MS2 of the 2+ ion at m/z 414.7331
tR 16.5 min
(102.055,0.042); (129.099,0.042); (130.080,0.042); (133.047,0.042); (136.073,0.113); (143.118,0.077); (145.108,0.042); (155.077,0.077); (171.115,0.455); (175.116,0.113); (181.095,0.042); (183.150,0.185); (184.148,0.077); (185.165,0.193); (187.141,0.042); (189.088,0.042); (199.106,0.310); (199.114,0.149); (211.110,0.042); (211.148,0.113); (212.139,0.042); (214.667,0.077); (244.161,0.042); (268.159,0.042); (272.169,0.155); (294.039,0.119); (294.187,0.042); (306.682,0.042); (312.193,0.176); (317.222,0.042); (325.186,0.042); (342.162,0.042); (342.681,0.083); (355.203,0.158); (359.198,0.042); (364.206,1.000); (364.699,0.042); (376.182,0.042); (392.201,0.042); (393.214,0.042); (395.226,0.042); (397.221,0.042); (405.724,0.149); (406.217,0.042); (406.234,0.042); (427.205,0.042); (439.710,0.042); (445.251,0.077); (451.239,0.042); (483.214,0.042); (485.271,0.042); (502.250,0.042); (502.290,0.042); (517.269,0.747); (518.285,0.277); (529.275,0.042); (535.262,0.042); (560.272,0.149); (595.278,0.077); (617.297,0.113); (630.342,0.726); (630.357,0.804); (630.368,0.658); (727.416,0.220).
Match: TPLTGSPR
Reliability: 99%
PTMs: none | Monoisotopic mass: 827.4501 Da | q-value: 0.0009
Peak assignments:
175.116  y1
272.169  y2
359.198  y3
517.269  y5
630.357  y6
727.416  y7
364.206  y7^2
199.106  b2
312.193  b3
342.162  y3-NH3
306.682  y6-H2O^2
355.203  y7-H2O^2
181.095  b2-H2O
294.187  b3-H2O
395.226  b4-H2O
171.115  a2
405.724  p-H2O^2
406.217  p-NH3^2

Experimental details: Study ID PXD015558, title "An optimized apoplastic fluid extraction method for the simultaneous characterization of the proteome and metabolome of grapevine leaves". In terms of species, the sample is from Vitis vinifera. Experimental condition: material: leaf apoplastic fluid; extract: apoplastic proteins, methanol/ammonium acetate precipitated, in-gel trypsin digest. enzyme=trypsin. Instrument used: TripleTOF 6600.